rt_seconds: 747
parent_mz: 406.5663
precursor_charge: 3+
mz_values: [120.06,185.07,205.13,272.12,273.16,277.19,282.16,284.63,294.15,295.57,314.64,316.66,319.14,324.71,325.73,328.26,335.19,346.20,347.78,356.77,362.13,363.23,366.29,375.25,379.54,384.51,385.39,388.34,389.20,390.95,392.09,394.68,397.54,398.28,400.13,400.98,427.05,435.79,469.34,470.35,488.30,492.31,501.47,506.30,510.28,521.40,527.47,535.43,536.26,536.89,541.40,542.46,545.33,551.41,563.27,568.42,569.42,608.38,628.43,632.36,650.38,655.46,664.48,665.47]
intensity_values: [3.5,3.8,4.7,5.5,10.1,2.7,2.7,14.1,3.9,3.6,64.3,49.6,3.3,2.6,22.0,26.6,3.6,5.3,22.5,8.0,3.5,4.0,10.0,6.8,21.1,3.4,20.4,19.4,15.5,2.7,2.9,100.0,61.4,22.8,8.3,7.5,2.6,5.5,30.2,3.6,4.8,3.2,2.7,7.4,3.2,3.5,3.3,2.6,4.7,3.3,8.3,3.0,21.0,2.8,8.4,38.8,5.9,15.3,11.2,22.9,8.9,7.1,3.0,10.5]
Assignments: y8-H2O++ (316.66); b5 (568.42); b4 (469.34); a3 or b6++ (328.26); y8-H2O (632.36); b7-H2O++ (347.78); y8++ (325.73); y12++ or y7-H2O (545.33); b8++ (385.39); b5++ (284.63); y3-H2O or y7-H2O++ (273.16); y9-H2O++ (366.29); y8 (650.38); y7 (563.27); b7++ (356.77); y6 (506.30); b6 (655.46); y9++ (375.25); b5 M+1 (569.42); b9++ (435.79); b4 M+1 (470.35); b5-NH3 (551.41); y7++ (282.16)
Possible peptides:
1. KNIIVSGGTGSGK 99%
PTMs: none
Molecular formula: C51H92N16O18
Precursor mass error: -0.4 ppm
Intensity explained: 43%
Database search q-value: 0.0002
Neutral mass: 1216.677 Da

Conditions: Recorded for this sample: run type: fraction series; organism: Methanosaeta and Candidatus Velamenicoccus archaeovorus (enrichment culture); material: cells; medium: methanogenic medium with limonene as carbon source; extract: 10 000 S pellet (10kS cells); fraction: gel slice 01. Proteolysis: trypsin. MS instrument: LTQ Orbitrap Velos | fragmentation: CID. Expect fragment mass errors of up to 0.5 m/z.